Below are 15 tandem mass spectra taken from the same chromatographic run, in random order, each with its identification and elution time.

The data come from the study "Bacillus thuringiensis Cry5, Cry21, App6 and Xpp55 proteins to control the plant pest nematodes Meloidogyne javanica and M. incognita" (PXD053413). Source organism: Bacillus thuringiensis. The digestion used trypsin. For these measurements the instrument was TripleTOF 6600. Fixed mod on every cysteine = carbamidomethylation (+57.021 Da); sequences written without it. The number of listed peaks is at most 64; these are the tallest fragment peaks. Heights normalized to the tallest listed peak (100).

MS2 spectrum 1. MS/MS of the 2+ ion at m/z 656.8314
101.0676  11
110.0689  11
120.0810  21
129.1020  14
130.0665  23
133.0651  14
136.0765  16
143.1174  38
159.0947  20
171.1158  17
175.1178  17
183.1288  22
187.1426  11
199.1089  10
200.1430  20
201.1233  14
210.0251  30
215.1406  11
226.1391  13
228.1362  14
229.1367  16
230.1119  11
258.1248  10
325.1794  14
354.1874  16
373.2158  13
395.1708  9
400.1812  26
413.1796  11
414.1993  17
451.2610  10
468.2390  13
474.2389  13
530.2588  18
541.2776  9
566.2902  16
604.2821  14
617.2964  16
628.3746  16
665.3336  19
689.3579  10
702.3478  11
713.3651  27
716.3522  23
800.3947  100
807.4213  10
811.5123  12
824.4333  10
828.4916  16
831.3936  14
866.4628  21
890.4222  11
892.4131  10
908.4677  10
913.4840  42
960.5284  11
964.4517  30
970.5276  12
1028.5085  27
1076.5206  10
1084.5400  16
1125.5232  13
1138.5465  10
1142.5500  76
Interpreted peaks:
m/z 175.1178: y(1)
m/z 451.2610: y(3)
m/z 566.2902: y(4)
m/z 713.3651: y(5)
m/z 800.3947: y(6)
m/z 913.4840: y(7)
m/z 1028.5085: y(8)
m/z 1142.5500: y(9)
m/z 171.1158: b(2)
m/z 400.1812: b(4)
m/z 1138.5465: b(10)
m/z 1125.5232: y(9)-NH3
m/z 143.1174: a(2)
m/z 120.0810: immonium F
m/z 136.0765: immonium Y
Interpretation: AVNDISFDIYR, probability 0.99
RT: 21.9 min

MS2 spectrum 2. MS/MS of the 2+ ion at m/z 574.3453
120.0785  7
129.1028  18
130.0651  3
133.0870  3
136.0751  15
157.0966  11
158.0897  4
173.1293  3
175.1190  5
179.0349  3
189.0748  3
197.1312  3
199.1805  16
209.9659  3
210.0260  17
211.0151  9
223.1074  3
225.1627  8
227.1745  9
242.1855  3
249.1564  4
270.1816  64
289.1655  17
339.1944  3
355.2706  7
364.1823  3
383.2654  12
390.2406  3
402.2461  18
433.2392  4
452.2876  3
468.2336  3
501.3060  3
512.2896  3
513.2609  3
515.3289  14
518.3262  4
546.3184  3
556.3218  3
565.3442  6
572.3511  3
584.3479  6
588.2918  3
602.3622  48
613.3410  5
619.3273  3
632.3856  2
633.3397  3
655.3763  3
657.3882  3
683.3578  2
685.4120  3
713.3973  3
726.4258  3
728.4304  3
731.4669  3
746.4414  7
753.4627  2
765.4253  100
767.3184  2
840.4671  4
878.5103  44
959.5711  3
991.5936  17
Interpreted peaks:
m/z 175.1190: y(1)
m/z 289.1655: y(3)
m/z 402.2461: y(4)
m/z 515.3289: y(5)
m/z 602.3622: y(6)
m/z 765.4253: y(7)
m/z 878.5103: y(8)
m/z 991.5936: y(9)
m/z 157.0966: b(2)
m/z 270.1816: b(3)
m/z 383.2654: b(4)
m/z 746.4414: b(7)
m/z 158.0897: y(1)-NH3
m/z 584.3479: y(6)-H2O
m/z 728.4304: b(7)-H2O
m/z 129.1028: a(2)
m/z 242.1855: a(3)
m/z 355.2706: a(4)
m/z 565.3442: precursor-H2O(2+)
m/z 199.1805: internal LL-CO
m/z 227.1745: internal LL
m/z 390.2406: internal LLY
m/z 136.0751: immonium Y
Interpretation: GVLLYSLIGGR, probability 0.99
RT: 25.1 min

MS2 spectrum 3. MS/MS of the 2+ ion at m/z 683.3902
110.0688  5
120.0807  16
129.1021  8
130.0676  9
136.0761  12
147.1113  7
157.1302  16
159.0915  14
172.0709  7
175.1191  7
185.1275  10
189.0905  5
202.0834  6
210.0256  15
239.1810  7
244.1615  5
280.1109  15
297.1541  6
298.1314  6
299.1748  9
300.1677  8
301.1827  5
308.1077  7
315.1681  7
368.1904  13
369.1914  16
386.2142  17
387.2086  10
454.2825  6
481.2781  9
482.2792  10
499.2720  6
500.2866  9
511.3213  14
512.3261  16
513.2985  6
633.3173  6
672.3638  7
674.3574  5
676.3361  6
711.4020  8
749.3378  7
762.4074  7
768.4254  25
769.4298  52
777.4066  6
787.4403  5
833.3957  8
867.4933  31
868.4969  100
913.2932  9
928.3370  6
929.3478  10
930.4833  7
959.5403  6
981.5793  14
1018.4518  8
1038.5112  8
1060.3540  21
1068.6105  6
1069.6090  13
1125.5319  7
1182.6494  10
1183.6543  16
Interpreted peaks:
m/z 147.1113: y(1)
m/z 244.1615: y(2)
m/z 301.1827: y(3)
m/z 511.3213: y(5)
m/z 711.4020: y(7)
m/z 768.4254: y(8)
m/z 867.4933: y(9)
m/z 185.1275: b(2)
m/z 299.1748: b(3)
m/z 129.1021: y(1)-H2O
m/z 482.2792: y(10)-NH3(2+)
m/z 368.1904: b(4)-H2O
m/z 481.2781: b(5)-H2O
m/z 157.1302: a(2)
Interpretation: AINSIVGAEPLGPK, probability 0.99
RT: 19.9 min

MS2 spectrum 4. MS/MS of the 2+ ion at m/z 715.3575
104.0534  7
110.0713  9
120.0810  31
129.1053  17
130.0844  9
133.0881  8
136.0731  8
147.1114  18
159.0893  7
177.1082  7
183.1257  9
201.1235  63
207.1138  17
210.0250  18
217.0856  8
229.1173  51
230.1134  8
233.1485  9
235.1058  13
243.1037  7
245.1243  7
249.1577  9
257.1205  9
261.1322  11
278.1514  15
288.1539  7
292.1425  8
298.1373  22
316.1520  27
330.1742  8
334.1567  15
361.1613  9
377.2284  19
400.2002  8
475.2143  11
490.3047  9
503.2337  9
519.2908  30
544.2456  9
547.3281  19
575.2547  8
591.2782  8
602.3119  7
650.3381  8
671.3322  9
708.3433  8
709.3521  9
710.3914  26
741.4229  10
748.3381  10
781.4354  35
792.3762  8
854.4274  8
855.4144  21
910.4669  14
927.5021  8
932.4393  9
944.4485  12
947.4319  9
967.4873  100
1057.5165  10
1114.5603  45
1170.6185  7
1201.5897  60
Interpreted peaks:
m/z 147.1114: y(1)
m/z 278.1514: y(2)
m/z 377.2284: y(3)
m/z 490.3047: y(4)
m/z 547.3281: y(5)
m/z 710.3914: y(6)
m/z 781.4354: y(7)
m/z 910.4669: y(8)
m/z 967.4873: y(9)
m/z 1114.5603: y(10)
m/z 1201.5897: y(11)
m/z 229.1173: b(2)
m/z 316.1520: b(3)
m/z 130.0844: y(1)-NH3
m/z 298.1373: b(3)-H2O
m/z 201.1235: a(2)
m/z 288.1539: a(3)
m/z 207.1138: internal SF-CO
m/z 235.1058: internal SF
m/z 104.0534: immonium M
m/z 120.0810: immonium F
m/z 136.0731: immonium Y
Interpretation: DLSFGEAYGLVMK, probability 0.99
RT: 24.6 min

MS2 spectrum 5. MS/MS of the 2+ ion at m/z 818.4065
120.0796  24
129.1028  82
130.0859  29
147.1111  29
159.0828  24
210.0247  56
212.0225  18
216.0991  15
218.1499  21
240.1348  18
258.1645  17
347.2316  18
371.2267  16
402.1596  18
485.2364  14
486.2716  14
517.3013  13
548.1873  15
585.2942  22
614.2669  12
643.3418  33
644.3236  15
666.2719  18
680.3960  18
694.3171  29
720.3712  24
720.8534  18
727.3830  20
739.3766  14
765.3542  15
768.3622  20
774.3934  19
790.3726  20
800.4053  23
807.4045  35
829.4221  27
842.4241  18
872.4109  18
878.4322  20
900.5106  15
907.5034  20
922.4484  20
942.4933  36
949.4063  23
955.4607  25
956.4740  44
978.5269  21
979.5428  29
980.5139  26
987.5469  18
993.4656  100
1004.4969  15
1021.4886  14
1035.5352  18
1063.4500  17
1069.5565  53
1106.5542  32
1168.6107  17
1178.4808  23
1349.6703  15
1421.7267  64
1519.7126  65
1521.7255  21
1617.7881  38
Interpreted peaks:
m/z 147.1111: y(1)
m/z 218.1499: y(2)
m/z 694.3171: y(6)
m/z 807.4045: y(7)
m/z 993.4656: y(8)
m/z 1106.5542: y(9)
m/z 1349.6703: y(11)
m/z 739.3766: y(13)(2+)
m/z 216.0991: b(3)
m/z 402.1596: b(5)
m/z 643.3418: b(7)
m/z 829.4221: b(8)
m/z 942.4933: b(9)
m/z 644.3236: b(12)(2+)
m/z 129.1028: y(1)-H2O
m/z 130.0859: y(1)-NH3
m/z 790.3726: y(7)-NH3
Interpretation: TGGADKLWISEEMAK, probability 0.99
RT: 20.5 min

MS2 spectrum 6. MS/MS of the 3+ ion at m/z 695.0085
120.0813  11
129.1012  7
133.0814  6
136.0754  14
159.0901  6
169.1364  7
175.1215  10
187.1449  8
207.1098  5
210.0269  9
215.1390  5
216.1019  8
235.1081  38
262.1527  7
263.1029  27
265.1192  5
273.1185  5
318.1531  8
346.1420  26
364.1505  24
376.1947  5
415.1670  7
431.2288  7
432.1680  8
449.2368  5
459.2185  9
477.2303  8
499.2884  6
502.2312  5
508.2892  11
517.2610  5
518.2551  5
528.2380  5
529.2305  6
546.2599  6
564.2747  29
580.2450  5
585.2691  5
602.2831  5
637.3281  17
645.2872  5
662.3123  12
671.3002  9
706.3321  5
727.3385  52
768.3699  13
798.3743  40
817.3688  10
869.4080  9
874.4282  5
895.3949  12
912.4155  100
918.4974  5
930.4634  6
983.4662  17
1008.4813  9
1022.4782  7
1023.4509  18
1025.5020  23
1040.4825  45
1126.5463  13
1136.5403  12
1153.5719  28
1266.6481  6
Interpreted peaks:
m/z 175.1215: y(1)
m/z 508.2892: y(4)
m/z 637.3281: y(5)
m/z 768.3699: y(6)
m/z 869.4080: y(7)
m/z 983.4662: y(8)
m/z 1040.4825: y(9)
m/z 1153.5719: y(10)
m/z 1266.6481: y(11)
m/z 216.1019: b(2)
m/z 432.1680: b(4)
m/z 602.2831: b(6)
m/z 817.3688: b(8)
m/z 930.4634: b(9)
m/z 1022.4782: y(9)-H2O
m/z 1023.4509: y(9)-NH3
m/z 1136.5403: y(10)-NH3
m/z 528.2380: b(5)-NH3
m/z 671.3002: b(7)-H2O
m/z 273.1185: internal GSQ
m/z 136.0754: immonium Y
Interpretation: NTDTLGSQILGNTMEGLYR, probability 0.99
RT: 24.6 min

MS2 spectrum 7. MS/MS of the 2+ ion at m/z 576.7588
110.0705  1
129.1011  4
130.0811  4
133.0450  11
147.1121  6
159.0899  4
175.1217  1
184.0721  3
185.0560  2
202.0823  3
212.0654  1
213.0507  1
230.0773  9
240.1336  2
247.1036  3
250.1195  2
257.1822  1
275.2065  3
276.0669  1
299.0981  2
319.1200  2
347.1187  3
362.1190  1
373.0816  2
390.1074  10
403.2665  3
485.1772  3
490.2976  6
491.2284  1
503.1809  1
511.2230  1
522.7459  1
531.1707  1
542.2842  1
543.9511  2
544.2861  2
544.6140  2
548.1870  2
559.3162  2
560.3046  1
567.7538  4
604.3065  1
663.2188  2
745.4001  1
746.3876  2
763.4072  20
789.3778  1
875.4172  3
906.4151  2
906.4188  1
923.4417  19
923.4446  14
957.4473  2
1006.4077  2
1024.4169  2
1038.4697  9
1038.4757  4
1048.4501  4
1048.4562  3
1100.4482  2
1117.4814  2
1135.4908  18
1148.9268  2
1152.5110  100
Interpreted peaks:
m/z 147.1121: y(1)
m/z 275.2065: y(2)
m/z 403.2665: y(3)
m/z 490.2976: y(4)
m/z 763.4072: y(6)
m/z 923.4417: y(7)
m/z 1038.4697: y(8)
m/z 230.0773: b(2)
m/z 390.1074: b(3)
m/z 663.2188: b(5)
m/z 1006.4077: b(8)
m/z 129.1011: y(1)-H2O
m/z 559.3162: y(5)-H2O
m/z 560.3046: y(5)-NH3
m/z 745.4001: y(6)-H2O
m/z 746.3876: y(6)-NH3
m/z 906.4151: y(7)-NH3
m/z 511.2230: y(8)-NH3(2+)
m/z 212.0654: b(2)-H2O
m/z 213.0507: b(2)-NH3
m/z 373.0816: b(3)-NH3
m/z 202.0823: a(2)
m/z 567.7538: precursor-H2O(2+)
m/z 1152.5110: precursor
m/z 159.0899: immonium W
Interpretation: NDCWSSQKK, probability 0.99
RT: 14.3 min

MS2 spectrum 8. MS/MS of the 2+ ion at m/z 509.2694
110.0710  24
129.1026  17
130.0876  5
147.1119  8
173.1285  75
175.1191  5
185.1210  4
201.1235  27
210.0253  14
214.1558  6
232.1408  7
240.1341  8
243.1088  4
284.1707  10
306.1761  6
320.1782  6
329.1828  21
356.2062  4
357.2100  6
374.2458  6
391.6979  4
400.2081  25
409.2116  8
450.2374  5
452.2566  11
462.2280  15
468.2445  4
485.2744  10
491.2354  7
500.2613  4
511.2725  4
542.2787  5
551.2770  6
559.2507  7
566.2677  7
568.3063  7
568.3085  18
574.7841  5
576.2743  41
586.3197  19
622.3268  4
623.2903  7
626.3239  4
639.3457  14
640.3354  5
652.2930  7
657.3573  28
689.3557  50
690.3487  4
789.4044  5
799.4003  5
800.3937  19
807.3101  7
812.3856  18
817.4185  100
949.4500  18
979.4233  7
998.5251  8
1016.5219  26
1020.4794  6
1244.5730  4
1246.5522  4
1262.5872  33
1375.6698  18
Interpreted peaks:
m/z 175.1191: y(1)
m/z 232.1408: y(2)
m/z 462.2280: y(4)
m/z 576.2743: y(5)
m/z 689.3557: y(6)
m/z 817.4185: y(7)
m/z 409.2116: y(7)(2+)
m/z 201.1235: b(2)
m/z 329.1828: b(3)
m/z 657.3573: b(6)
m/z 559.2507: y(5)-NH3
m/z 799.4003: y(7)-H2O
m/z 800.3937: y(7)-NH3
m/z 400.2081: y(7)-H2O(2+)
m/z 450.2374: y(8)-NH3(2+)
m/z 639.3457: b(6)-H2O
m/z 640.3354: b(6)-NH3
m/z 173.1285: a(2)
m/z 500.2613: precursor-H2O(2+)
Interpretation: TVQINTEGR, probability 0.99
RT: 15.1 min

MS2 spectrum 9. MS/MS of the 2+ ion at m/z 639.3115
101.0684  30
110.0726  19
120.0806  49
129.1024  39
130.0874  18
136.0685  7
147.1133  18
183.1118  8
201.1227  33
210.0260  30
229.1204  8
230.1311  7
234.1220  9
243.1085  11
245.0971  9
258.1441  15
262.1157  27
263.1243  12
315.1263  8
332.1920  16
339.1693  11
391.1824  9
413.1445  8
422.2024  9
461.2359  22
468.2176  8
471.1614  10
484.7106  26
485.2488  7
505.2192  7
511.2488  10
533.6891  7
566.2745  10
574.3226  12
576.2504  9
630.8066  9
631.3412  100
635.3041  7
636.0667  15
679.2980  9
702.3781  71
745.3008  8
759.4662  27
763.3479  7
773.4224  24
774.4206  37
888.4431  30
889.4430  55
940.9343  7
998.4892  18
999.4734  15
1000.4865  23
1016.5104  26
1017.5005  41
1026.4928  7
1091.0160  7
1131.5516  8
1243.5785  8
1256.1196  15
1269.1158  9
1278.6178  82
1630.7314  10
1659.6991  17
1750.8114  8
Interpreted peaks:
m/z 147.1133: y(1)
m/z 332.1920: y(3)
m/z 461.2359: y(4)
m/z 574.3226: y(5)
m/z 631.3412: y(6)
m/z 702.3781: y(7)
m/z 773.4224: y(8)
m/z 888.4431: y(9)
m/z 1016.5104: y(10)
m/z 262.1157: b(2)
m/z 576.2504: b(5)
m/z 129.1024: y(1)-H2O
m/z 130.0874: y(1)-NH3
m/z 201.1227: y(2)-NH3
m/z 998.4892: y(10)-H2O
m/z 999.4734: y(10)-NH3
m/z 234.1220: a(2)
m/z 630.8066: precursor-NH3(2+)
m/z 243.1085: internal NQ
m/z 120.0806: immonium F
Interpretation: FNQDAAGIENAK, probability 0.99
RT: 16.1 min

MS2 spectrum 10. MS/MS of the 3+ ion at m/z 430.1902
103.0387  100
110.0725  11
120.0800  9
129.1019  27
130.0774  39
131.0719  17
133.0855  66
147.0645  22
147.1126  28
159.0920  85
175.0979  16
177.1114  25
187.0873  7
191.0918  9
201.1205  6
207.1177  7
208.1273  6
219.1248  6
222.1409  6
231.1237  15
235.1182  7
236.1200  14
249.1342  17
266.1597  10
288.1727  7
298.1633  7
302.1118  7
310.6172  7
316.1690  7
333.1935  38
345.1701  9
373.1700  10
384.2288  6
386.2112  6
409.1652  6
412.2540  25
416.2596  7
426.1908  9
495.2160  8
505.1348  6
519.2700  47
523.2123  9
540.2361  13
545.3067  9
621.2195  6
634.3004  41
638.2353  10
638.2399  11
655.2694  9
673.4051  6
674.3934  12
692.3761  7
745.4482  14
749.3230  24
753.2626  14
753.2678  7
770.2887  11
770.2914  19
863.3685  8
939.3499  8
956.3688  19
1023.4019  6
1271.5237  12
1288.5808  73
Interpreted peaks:
m/z 147.1126: y(1)
m/z 333.1935: y(2)
m/z 519.2700: y(3)
m/z 634.3004: y(4)
m/z 749.3230: y(5)
m/z 863.3685: y(6)
m/z 1023.4019: y(7)
m/z 266.1597: b(2)
m/z 426.1908: b(3)
m/z 540.2361: b(4)
m/z 655.2694: b(5)
m/z 770.2887: b(6)
m/z 956.3688: b(7)
m/z 129.1019: y(1)-H2O
m/z 316.1690: y(2)-NH3
m/z 249.1342: b(2)-NH3
m/z 409.1652: b(3)-NH3
m/z 523.2123: b(4)-NH3
m/z 638.2353: b(5)-NH3
m/z 753.2626: b(6)-NH3
m/z 939.3499: b(7)-NH3
m/z 505.1348: internal CNDD
m/z 110.0725: immonium H
m/z 159.0920: immonium W
Interpretation: KHCNDDWWK, probability 0.99
RT: 17.8 min

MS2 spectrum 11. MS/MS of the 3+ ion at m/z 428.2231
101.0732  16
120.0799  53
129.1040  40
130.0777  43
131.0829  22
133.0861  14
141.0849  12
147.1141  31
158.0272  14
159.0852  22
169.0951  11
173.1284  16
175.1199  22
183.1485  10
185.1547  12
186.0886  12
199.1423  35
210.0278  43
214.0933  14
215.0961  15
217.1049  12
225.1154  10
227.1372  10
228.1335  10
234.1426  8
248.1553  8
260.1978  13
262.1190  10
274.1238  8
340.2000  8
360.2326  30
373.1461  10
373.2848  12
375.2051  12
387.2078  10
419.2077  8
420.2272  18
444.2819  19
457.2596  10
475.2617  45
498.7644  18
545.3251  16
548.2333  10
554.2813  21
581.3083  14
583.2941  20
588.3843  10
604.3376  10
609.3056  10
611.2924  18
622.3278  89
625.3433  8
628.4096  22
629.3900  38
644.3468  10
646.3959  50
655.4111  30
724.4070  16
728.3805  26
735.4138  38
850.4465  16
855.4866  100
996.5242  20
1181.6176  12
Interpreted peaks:
m/z 175.1199: y(1)
m/z 360.2326: y(3)
m/z 475.2617: y(4)
m/z 622.3278: y(5)
m/z 735.4138: y(6)
m/z 996.5242: y(8)
m/z 498.7644: y(8)(2+)
m/z 1181.6176: y(10)
m/z 457.2596: y(4)-H2O
m/z 554.2813: y(9)-NH3(2+)
m/z 131.0829: a(2)
m/z 375.2051: internal FNL
m/z 120.0799: immonium F
Interpretation: TGQFNLFDGKR, probability 0.99
RT: 20.2 min

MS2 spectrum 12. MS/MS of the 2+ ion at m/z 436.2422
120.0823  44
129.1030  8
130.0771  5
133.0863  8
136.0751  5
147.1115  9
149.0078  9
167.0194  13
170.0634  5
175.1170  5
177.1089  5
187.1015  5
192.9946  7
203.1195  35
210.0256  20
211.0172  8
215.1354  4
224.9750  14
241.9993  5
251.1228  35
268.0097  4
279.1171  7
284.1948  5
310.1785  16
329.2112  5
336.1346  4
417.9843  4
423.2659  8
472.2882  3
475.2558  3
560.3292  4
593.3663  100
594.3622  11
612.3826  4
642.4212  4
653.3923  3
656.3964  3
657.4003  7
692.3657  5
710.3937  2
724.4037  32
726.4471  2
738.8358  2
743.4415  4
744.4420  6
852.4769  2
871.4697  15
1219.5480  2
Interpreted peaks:
m/z 147.1115: y(1)
m/z 310.1785: y(2)
m/z 423.2659: y(3)
m/z 593.3663: y(5)
m/z 724.4037: y(6)
m/z 279.1171: b(2)
m/z 336.1346: b(3)
m/z 129.1030: y(1)-H2O
m/z 251.1228: a(2)
m/z 871.4697: precursor
m/z 284.1948: internal GII
m/z 120.0823: immonium F
m/z 136.0751: immonium Y
Interpretation: FMGIIYK, probability 0.99
RT: 21.3 min

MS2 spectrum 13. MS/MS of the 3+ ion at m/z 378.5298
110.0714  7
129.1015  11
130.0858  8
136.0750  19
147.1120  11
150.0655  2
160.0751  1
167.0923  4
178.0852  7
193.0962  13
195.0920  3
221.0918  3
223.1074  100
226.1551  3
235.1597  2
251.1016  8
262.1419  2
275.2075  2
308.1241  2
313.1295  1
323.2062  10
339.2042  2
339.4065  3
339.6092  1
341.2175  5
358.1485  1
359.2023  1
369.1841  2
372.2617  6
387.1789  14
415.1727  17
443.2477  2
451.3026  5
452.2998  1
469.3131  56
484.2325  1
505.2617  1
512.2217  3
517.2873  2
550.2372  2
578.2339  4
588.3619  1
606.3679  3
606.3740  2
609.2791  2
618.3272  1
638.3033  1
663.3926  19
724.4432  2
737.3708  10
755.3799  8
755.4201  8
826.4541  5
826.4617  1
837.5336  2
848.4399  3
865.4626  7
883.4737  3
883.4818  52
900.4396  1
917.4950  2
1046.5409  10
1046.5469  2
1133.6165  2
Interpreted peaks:
m/z 147.1120: y(1)
m/z 275.2075: y(2)
m/z 372.2617: y(3)
m/z 469.3131: y(4)
m/z 235.1597: y(4)(2+)
m/z 606.3740: y(5)
m/z 663.3926: y(6)
m/z 826.4541: y(7)
m/z 883.4818: y(8)
m/z 1046.5409: y(9)
m/z 251.1016: b(2)
m/z 308.1241: b(3)
m/z 129.1015: y(1)-H2O
m/z 130.0858: y(1)-NH3
m/z 451.3026: y(4)-H2O
m/z 223.1074: a(2)
m/z 193.0962: internal YG-CO
m/z 221.0918: internal YG
m/z 226.1551: internal PK
m/z 323.2062: internal PPK
m/z 358.1485: internal YGH
m/z 415.1727: internal GYGH
m/z 110.0714: immonium H
m/z 136.0750: immonium Y
Interpretation: SYGYGHPPKK, probability 0.99
RT: 14.2 min

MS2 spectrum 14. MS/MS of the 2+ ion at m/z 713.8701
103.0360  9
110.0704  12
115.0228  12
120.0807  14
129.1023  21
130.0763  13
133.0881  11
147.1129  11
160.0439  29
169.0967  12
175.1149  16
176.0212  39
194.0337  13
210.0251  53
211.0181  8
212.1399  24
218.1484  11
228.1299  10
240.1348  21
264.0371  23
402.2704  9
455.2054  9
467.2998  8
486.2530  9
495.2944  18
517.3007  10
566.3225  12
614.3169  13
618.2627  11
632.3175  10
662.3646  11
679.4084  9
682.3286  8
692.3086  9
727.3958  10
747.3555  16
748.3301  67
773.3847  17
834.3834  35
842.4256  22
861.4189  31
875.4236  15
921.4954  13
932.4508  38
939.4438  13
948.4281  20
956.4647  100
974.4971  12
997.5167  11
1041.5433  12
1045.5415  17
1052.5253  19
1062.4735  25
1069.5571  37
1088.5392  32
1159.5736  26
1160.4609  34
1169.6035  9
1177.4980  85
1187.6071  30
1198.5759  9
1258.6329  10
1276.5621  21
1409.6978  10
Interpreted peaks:
m/z 748.3301: y(6)
m/z 861.4189: y(7)
m/z 932.4508: y(8)
m/z 1045.5415: y(9)
m/z 1159.5736: y(10)
m/z 1258.6329: y(11)
m/z 169.0967: b(2)
m/z 495.2944: b(5)
m/z 566.3225: b(6)
m/z 679.4084: b(7)
m/z 467.2998: a(5)
Interpretation: APVNLALPMSEER, probability 0.99
RT: 20.9 min

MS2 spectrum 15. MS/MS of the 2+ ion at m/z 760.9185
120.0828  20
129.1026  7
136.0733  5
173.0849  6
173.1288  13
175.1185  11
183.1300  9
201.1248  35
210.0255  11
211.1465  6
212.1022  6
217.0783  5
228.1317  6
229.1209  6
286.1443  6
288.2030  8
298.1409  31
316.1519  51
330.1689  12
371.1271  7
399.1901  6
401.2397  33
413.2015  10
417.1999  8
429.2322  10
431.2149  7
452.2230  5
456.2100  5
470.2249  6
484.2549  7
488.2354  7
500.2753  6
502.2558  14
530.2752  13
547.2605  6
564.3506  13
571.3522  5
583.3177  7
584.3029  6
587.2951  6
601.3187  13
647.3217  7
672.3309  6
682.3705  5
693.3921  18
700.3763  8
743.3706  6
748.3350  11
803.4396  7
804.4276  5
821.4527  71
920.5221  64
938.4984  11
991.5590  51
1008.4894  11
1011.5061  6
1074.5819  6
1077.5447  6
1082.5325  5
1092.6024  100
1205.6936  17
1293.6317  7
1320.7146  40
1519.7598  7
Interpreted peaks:
m/z 175.1185: y(1)
m/z 288.2030: y(2)
m/z 564.3506: y(4)
m/z 693.3921: y(5)
m/z 821.4527: y(6)
m/z 920.5221: y(7)
m/z 991.5590: y(8)
m/z 1092.6024: y(9)
m/z 1205.6936: y(10)
m/z 1320.7146: y(11)
m/z 201.1248: b(2)
m/z 316.1519: b(3)
m/z 429.2322: b(4)
m/z 530.2752: b(5)
m/z 601.3187: b(6)
m/z 803.4396: y(6)-H2O
m/z 804.4276: y(6)-NH3
m/z 1074.5819: y(9)-H2O
m/z 298.1409: b(3)-H2O
m/z 583.3177: b(6)-H2O
m/z 682.3705: b(7)-H2O
m/z 173.1288: a(2)
m/z 401.2397: a(4)
m/z 431.2149: internal TDIT
m/z 136.0733: immonium Y
Interpretation: VTDITAVQEYLLR, probability 0.99
RT: 24.5 min